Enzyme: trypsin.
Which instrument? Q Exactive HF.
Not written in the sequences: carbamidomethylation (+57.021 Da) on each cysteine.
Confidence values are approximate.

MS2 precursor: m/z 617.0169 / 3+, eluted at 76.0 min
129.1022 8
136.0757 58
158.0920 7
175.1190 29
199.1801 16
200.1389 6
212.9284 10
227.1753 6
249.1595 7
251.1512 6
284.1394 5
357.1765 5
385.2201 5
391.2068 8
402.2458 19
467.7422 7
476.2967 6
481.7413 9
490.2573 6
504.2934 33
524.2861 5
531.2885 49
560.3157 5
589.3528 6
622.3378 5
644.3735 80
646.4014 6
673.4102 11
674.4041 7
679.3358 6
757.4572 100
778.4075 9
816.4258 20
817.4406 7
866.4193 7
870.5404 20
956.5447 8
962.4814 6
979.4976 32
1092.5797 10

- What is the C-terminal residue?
  Arginine, symbol R.

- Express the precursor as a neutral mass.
  1848.029 Da [(m/z − 1.00728) × 3].

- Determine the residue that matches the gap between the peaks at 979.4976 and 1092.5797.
  Gap: 113.0821 | Match: leucine or isoleucine (L/I) | Residue mass: 113.0841

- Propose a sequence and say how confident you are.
  GPVHLPTNYLLIENLR
ID confidence: firm
Lower-ranked matches: none

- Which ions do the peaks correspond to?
  imm. Y = 136.0757, y1-17 = 158.0920, y1 = 175.1190, internal-LL-28 = 199.1801, internal-LL = 227.1753, internal-HL = 251.1512, internal-IEN = 357.1765, y3-17 = 385.2201, b4 = 391.2068, y3 = 402.2458, a5 = 476.2967, b9-17^2 = 481.7413, b9^2 = 490.2573, b5 = 504.2934, y4 = 531.2885, y5 = 644.3735, y6 = 757.4572, y7 = 870.5404, b9-17 = 962.4814, b9 = 979.4976, b10 = 1092.5797

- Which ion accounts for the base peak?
  You are looking at y6 at m/z 757.4572, which corresponds to the last 6 residues (LIENLR), charge 1+.

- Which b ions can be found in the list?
  b4, b5, b9 and b10.

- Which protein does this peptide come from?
  Mannosylglycerate hydrolase MGH1-like glycoside hydrolase domain-containing protein (DPMN_008827, A0A9D4MVV2), residues 810 to 825.

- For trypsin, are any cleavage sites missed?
  No.